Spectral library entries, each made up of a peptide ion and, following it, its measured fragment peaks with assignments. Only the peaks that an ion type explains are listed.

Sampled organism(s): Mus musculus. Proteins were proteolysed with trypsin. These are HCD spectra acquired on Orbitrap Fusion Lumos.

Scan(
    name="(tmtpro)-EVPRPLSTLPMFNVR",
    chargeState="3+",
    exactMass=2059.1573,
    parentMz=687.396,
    ions=[(814.4640,100,"y14²⁺+i"),(175.1192,96,"y1"),(1274.6954,88,"y11"),(533.3268,77,"b2"),(763.3943,67,"y6"),(434.2579,64,"b1"),(813.9633,63,"y14²⁺"),(649.3952,62,"b9²⁺"),(120.0810,60,"F immonium"),(894.5001,55,"b13²⁺+i"),(393.7441,55,"b4²⁺"),(769.4542,47,"b4-NH3"),(1064.5559,34,"y9"),(764.9298,29,"y13²⁺+i"),(893.9984,27,"b13²⁺"),(305.2148,24,"tag ion"),(433.7574,22,"b5-NH3²⁺"),(764.4329,22,"y13²⁺")]
)
Assignment confidence: 0.99

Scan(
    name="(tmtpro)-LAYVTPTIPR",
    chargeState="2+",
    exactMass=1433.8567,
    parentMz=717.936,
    ions=[(1017.5751,100,"y9"),(418.2987,92,"b1"),(751.4681,82,"b4"),(272.1721,80,"y2"),(255.1454,77,"y2-NH3"),(305.2146,75,"tag ion"),(652.4002,70,"b3"),(489.3364,59,"b2"),(852.5163,57,"b5"),(583.3570,52,"y5"),(390.3036,43,"a1"),(946.5355,39,"y8"),(175.1189,35,"y1"),(783.4755,30,"y7"),(684.4051,27,"y6"),(1050.6122,21,"b7"),(136.0758,19,"Y immonium")]
)
Assignment confidence: 0.99

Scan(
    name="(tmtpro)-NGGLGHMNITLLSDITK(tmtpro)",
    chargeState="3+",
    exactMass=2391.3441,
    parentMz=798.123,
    ions=[(543.2782,100,"b8²⁺"),(641.3389,67,"b10-H2O²⁺"),(420.7362,66,"b6²⁺"),(703.4064,43,"b5"),(552.3682,40,"y2"),(867.5118,40,"y5"),(599.8203,33,"b9²⁺"),(451.3203,30,"y1"),(486.2567,28,"b7²⁺"),(980.5947,22,"y6"),(110.0714,22,"H immonium"),(665.4527,22,"y3"),(780.4803,16,"y4"),(650.3440,15,"b10²⁺"),(840.4646,14,"b6"),(646.3845,14,"b4"),(697.8802,10,"b11-H2O²⁺"),(1194.7269,10,"y8"),(1093.6796,8,"y7"),(706.8866,7,"b11²⁺"),(305.2145,6,"tag ion"),(533.3006,6,"b3"),(419.2572,5,"b1"),(1085.5492,4,"b8"),(971.5001,4,"b7"),(812.4708,4,"a6"),(534.7704,3,"b8-NH3²⁺"),(618.3914,3,"a4")]
)
Assignment confidence: 0.99